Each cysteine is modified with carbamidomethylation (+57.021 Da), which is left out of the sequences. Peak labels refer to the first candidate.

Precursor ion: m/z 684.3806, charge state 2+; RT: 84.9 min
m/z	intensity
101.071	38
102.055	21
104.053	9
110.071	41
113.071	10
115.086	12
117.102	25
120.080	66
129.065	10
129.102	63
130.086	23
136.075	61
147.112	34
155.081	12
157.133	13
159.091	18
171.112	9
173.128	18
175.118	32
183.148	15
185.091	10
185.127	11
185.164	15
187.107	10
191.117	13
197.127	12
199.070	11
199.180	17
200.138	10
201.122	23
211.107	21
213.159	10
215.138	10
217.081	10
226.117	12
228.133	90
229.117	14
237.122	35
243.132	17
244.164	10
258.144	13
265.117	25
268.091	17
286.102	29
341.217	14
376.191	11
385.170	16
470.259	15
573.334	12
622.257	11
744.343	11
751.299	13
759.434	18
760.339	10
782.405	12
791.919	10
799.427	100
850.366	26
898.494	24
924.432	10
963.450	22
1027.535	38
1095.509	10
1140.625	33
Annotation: y1 +R at 175.118, y5 at 573.334, y7 +PE at 799.427, y8 +V at 898.494, y9 +E at 1027.535, y10 +I at 1140.625, b2 +VQ at 228.133, b3 +I at 341.217, b4 +E at 470.259, y7-NH3 at 782.405, b2-NH3 at 211.107, a2 at 200.138, Q immonium at 101.071, E immonium at 102.055
Rank 1: VQIEVPETSLPR
Conf.: 0.99
Next best: nothing close
PTMs: none
Elemental formula: C60H102N16O20
Error: +0.7 ppm
Explained intensity: 33%
Cleavages seen: 6 of 11
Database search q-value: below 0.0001
Protein match: Uncharacterized LOC115594137 (si:dkey-250d21.1, A0A671VPK0)
Protein positions: 1119-1130
Precursor neutral mass: 1366.747 Da

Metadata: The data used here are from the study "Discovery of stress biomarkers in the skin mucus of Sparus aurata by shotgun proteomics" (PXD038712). Origin (species): Sparus aurata. Gilthead seabream were exposed to mild and more intense levels of different stressors (overcrowding, repeated net-handling, hypoxia) in triplicate tanks, with four fish per tank sampled. Skin mucus proteomes were profiled by shotgun proteomics to find minimally invasive stress biomarkers and stress-related pathway changes. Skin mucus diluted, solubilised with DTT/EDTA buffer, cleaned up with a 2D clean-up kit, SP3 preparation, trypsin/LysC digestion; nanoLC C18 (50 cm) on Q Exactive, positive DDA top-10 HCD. The sample: material: skin mucus; treatment: hypoxia. The peptides result from digestion with trypsin. For these measurements the instrument was Q Exactive.